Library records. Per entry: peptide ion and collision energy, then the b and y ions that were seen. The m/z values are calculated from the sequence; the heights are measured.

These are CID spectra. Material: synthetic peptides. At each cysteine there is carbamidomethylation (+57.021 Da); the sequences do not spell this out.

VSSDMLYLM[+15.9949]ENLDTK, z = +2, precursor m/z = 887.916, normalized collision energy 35
(248.160 1) <y2>
(274.140 1) <b3>
(363.187 14) <y3>
(389.167 3) <b4>
(433.700 1) <y7 2+>
(476.271 8) <y4>
(520.207 6) <b5>
(590.314 16) <y5>
(628.316 2) <y10 2+>
(633.291 19) <b6>
(693.836 1) <y11 2+>
(719.357 21) <y6>
(751.349 5) <y12 2+>
(794.865 10) <y13 2+>
(796.355 19) <b7>
(838.381 3) <y14 2+>
(866.392 46) <y7>
(909.439 10) <b8>
(979.477 68) <y8>
(1056.474 12) <b9>
(1142.540 100) <y9>
(1185.517 10) <b10>
(1255.624 29) <y10>
(1299.560 7) <b11>
(1386.664 8) <y11>
(1412.644 20) <b12>
(1501.691 2) <y12>
(1527.671 15) <b13>
(1588.723 3) <y13>
(1628.718 7) <b14>
(1675.755 1) <y14>

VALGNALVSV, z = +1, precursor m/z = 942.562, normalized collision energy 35
(284.197 1) <b3>
(304.187 1) <y3>
(341.218 1) <b4>
(417.271 1) <y4>
(455.261 8) <b5>
(488.308 1) <y5>
(526.298 12) <b6>
(602.351 1) <y6>
(639.382 27) <b7>
(659.372 4) <y7>
(738.451 100) <b8>
(772.456 21) <y8>
(825.483 25) <b9>
(843.493 2) <y9>

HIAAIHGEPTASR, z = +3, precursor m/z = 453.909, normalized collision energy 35
(167.098 1) <y3 2+>
(175.119 1) <y1>
(197.116 1) <b4 2+>
(251.150 25) <b2>
(262.151 1) <y2>
(266.148 8) <y5 2+>
(322.187 27) <b3>
(330.669 1) <y6 2+>
(333.188 2) <y3>
(350.698 17) <b7 2+>
(359.180 1) <y7 2+>
(393.224 10) <b4>
(415.219 86) <b8 2+>
(427.709 20) <y8 2+>
(434.236 5) <y4>
(463.746 1) <b9 2+>
(484.251 4) <y9 2+>
(506.309 34) <b5>
(514.270 1) <b10 2+>
(519.770 3) <y10 2+>
(531.289 72) <y5>
(549.788 2) <b11 2+>
(555.289 100) <y11 2+>
(593.304 1) <b12 2+>
(611.831 42) <y12 2+>
(643.367 3) <b6>
(660.331 8) <y6>
(700.389 1) <b7>
(717.353 42) <y7>
(829.432 3) <b8>
(854.411 4) <y8>
(967.496 1) <y9>
(1027.532 1) <b10>
(1038.533 1) <y10>
(1098.569 1) <b11>

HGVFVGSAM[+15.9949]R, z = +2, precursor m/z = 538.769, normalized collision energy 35
(175.119 2) <y1>
(195.088 43) <b2>
(269.126 1) <y5 2+>
(294.156 41) <b3>
(299.161 1) <b6 2+>
(322.154 3) <y2>
(378.195 1) <b8 2+>
(392.195 2) <y7 2+>
(393.191 5) <y3>
(441.224 34) <b4>
(470.239 2) <y9 2+>
(480.223 11) <y4>
(597.314 4) <b6>
(636.313 34) <y6>
(684.346 3) <b7>
(755.383 3) <b8>
(783.382 100) <y7>
(882.450 48) <y8>
(902.419 4) <b9>
(939.472 43) <y9>